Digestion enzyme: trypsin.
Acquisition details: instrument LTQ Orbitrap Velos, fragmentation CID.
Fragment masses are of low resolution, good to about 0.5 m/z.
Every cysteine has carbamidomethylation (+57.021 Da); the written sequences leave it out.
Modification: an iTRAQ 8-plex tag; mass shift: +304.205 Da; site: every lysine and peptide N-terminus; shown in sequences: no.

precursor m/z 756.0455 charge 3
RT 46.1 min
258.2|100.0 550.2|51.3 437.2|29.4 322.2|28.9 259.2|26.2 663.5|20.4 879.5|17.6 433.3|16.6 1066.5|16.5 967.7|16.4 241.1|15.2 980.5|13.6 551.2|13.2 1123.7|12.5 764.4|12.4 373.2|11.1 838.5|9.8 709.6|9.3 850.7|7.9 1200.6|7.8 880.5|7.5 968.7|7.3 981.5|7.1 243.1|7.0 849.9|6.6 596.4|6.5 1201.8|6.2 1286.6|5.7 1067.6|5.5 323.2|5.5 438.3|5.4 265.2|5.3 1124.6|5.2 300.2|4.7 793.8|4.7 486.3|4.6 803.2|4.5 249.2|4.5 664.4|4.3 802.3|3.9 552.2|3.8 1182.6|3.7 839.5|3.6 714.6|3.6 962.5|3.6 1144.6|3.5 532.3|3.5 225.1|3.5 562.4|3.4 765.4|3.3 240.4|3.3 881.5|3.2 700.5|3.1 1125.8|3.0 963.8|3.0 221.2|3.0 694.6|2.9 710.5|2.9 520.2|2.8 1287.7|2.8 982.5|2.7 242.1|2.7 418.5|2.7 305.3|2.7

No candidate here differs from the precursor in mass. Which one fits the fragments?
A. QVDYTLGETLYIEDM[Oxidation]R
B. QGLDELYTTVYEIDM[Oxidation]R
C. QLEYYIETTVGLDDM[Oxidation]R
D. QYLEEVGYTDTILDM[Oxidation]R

Chosen: D (QYLEEVGYTDTILDM[Oxidation]R). Matched ions (b and y): 4 for A, 6 for B, 6 for C and 17 for D.

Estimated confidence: 0.99
Ion assignments:
mz,ion
322.2,y2
433.3,b1
437.2,y3
438.3,y3 iso1
532.3,y4-H2O
550.2,y4
551.2,y4 iso1
596.4,b2
663.5,y5
664.4,y5 iso1
694.6,b9²⁺
709.6,b3
710.5,b3 iso1
764.4,y6
765.4,y6 iso1
838.5,b4
839.5,b4 iso1
879.5,y7
880.5,y7 iso1
962.5,y8-H2O
967.7,b5
968.7,b5 iso1
980.5,y8
981.5,y8 iso1
1066.5,b6
1067.6,b6 iso1
1123.7,b7
1124.6,b7 iso1
1182.6,y10-H2O
1200.6,y10
1201.8,y10 iso1
1286.6,b8
1287.7,b8 iso1